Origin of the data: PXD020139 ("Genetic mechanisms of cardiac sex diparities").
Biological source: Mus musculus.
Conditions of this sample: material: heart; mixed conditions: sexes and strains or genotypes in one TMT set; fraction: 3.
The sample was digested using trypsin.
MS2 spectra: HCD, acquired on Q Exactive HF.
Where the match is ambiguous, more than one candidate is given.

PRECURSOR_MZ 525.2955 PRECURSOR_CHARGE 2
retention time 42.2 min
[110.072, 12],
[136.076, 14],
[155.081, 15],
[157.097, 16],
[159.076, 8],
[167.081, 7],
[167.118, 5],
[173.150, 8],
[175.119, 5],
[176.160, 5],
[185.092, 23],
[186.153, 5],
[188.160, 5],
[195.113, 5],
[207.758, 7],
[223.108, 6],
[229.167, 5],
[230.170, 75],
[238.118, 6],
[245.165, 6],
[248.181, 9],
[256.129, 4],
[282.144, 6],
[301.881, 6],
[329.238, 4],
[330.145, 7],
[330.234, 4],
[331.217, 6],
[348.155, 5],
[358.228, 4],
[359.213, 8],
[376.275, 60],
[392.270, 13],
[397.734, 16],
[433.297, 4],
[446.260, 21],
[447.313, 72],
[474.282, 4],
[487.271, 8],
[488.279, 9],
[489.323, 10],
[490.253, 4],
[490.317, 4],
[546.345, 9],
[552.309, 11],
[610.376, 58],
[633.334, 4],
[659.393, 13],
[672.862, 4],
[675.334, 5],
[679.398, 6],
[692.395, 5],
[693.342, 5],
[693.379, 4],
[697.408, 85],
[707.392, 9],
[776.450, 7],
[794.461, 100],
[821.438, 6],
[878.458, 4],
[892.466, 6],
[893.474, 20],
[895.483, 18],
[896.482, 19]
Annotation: 376.275 -> y1; 447.313 -> y2; 610.376 -> y3; 697.408 -> y4; 794.461 -> y5; 397.734 -> y5 2+; 446.260 -> y6 2+; 159.076 -> b2; 256.129 -> b3; 679.398 -> y4-H2O; 776.450 -> y5-H2O; 238.118 -> b3-H2O; 155.081 -> int. GP; 157.097 -> int. PS-CO; 167.081 -> int. PS-H2O; 167.118 -> int. PP-CO; 185.092 -> int. PS; 195.113 -> int. PP; 282.144 -> int. PPS; 330.145 -> int. PSY-H2O; 348.155 -> int. PSY; 136.076 -> immonium Y; 230.170 -> cleaved tag
Plausible peptides:
1. TGPPSYAK[+229.1629], near certain
PTMs: a TMT 6/10/11-plex tag on K8 | Elemental formula: C45[13C]4H77N10[15N]O14 | Calculated monoisotopic mass: 1048.5756 Da | Precursor mass error: +0.8 ppm | Explained intensity: 67% | Bond coverage: 6 of 7 | From protein: Laminin subunit alpha-2 (Lama2, Q60675) | Location: 182-189 | Measured neutral mass: 1048.576 Da